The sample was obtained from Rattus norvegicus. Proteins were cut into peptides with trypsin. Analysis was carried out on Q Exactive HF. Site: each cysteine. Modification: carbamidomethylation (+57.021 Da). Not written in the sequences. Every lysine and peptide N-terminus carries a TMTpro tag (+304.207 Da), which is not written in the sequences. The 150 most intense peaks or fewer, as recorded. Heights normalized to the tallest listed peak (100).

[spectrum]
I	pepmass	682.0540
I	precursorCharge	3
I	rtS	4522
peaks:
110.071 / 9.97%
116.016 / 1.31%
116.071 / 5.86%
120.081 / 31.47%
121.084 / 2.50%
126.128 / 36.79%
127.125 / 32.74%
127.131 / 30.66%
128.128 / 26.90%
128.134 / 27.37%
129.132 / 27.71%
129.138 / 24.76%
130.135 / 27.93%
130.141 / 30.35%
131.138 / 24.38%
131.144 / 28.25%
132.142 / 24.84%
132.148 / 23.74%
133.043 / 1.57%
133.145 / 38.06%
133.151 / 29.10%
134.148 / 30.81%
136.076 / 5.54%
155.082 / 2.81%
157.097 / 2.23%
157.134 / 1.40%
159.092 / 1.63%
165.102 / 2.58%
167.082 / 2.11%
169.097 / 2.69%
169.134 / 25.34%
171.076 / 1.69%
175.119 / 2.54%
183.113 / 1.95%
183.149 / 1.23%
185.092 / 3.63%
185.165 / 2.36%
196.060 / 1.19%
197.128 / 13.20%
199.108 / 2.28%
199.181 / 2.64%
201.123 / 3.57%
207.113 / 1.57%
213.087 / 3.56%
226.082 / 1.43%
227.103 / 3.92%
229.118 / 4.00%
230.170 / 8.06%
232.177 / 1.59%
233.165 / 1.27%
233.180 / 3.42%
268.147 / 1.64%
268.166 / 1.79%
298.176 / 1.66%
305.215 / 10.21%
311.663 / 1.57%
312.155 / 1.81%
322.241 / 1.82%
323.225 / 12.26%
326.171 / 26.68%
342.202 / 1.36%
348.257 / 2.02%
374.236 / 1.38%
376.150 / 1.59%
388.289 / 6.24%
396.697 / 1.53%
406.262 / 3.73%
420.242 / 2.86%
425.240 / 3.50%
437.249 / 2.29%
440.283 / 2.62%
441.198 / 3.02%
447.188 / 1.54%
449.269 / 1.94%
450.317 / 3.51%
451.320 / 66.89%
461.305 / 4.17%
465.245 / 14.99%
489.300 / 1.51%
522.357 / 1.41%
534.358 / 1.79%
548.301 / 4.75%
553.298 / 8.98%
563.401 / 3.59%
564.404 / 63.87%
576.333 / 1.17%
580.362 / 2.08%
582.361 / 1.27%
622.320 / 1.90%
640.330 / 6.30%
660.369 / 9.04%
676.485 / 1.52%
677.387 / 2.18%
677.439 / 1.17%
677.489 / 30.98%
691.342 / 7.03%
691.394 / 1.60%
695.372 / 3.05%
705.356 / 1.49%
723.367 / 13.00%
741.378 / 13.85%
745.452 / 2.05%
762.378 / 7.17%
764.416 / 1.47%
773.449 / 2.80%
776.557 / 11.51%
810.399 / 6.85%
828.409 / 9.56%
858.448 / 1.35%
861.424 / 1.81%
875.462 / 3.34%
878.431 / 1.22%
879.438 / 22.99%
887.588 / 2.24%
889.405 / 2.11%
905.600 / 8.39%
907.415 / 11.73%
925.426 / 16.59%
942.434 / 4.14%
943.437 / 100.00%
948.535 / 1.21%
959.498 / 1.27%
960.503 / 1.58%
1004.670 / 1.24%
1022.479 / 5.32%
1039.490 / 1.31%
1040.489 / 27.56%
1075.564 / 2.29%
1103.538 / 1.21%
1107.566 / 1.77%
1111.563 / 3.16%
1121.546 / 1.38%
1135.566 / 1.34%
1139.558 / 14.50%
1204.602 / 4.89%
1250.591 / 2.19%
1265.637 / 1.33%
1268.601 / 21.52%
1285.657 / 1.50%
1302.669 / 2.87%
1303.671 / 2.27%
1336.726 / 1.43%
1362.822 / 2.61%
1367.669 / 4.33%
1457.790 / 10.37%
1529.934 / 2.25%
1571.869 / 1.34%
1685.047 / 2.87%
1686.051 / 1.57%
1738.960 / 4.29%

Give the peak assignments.
451.320: y1 +K, 564.404: y2 +I, 677.489: y3 +L, 776.557: y4 +V, 905.600: y5 +E, 1004.670: y6 +V, 406.262: b1 +T, 553.298: b2 +M(+15.99), 640.330: b3 +S, 741.378: b4 +T, 828.409: b5 +S, 943.437: b6 +D, 1040.489: b7 +P, 1139.558: b8 +V, 1268.601: b9 +E, 1367.669: b10 +V, 887.588: y5-H2O, 489.300: b2-CH4SO, 576.333: b3-CH4SO, 622.320: b3-H2O, 723.367: b4-H2O, 764.416: b5-CH4SO, 810.399: b5-H2O, 879.438: b6-CH4SO, 925.426: b6-H2O, 1022.479: b7-H2O, 1075.564: b8-CH4SO, 1121.546: b8-H2O, 1204.602: b9-CH4SO, 1250.591: b9-H2O, 1303.671: b10-CH4SO, 1111.563: a8, 169.134: internal-PV-CO, 185.092: internal-DP-CO, 197.128: internal-PV, 201.123: internal-VE-CO, 213.087: internal-DP, 229.118: internal-VE, 312.155: internal-DPV, 326.171: internal-PVE, 342.202: internal-EVL, 425.240: internal-PVEV, 441.198: internal-DPVE, 305.215: whole tag, 126.128: reporter ion, 127.125: reporter ion, 127.131: reporter ion, 128.128: reporter ion, 128.134: reporter ion, 129.132: reporter ion, 129.138: reporter ion, 130.135: reporter ion, 130.141: reporter ion, 131.138: reporter ion, 131.144: reporter ion, 132.142: reporter ion, 132.148: reporter ion, 133.145: reporter ion, 133.151: reporter ion, 134.148: reporter ion

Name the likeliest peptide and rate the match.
{"TM(+15.99)STSDPVEVLIK": "99%"}

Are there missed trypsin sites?
There are none.

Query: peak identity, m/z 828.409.
The peak at m/z 828.409 comes from b5, that is, the first 5 residues (TMSTS), charge 1+.